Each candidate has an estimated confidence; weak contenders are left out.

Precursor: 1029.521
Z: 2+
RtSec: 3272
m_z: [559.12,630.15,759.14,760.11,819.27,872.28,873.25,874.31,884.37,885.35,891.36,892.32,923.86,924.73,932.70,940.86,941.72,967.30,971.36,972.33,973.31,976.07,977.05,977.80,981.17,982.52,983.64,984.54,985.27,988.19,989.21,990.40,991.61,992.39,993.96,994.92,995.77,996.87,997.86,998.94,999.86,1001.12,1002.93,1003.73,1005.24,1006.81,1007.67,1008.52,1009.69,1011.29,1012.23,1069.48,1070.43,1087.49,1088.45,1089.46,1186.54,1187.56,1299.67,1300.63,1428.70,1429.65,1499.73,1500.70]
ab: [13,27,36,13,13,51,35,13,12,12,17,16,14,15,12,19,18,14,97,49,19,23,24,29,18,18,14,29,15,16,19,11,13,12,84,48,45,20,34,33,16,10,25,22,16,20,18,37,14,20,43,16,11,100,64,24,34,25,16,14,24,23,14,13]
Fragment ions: {"891.36": "y8", "1087.49": "y10 +PV", "1186.54": "y11 +V", "1299.67": "y12 +I", "1428.70": "y13 +E", "1499.73": "y14 +A", "559.12": "b4", "630.15": "b5 +A", "759.14": "b6 +E", "872.28": "b7 +I", "971.36": "b8 +V", "1069.48": "y10-H2O", "760.11": "b6 13C", "873.25": "b7 13C", "972.33": "b8 13C", "1070.43": "y10-H2O 13C", "1088.45": "y10 13C", "1187.56": "y11 13C", "1300.63": "y12 13C", "1429.65": "y13 13C", "1500.70": "y14 13C"}
ID: (cam)-GC(cam)FHAEIVPVTTTVLNDK
Confidence in the match: 65%
Alternatives: none
Measured neutral mass: 2057.027 Da

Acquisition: Sample conditions: material: liver. Protease used: trypsin. These are CID spectra. Fragment tolerance: 0.5 m/z.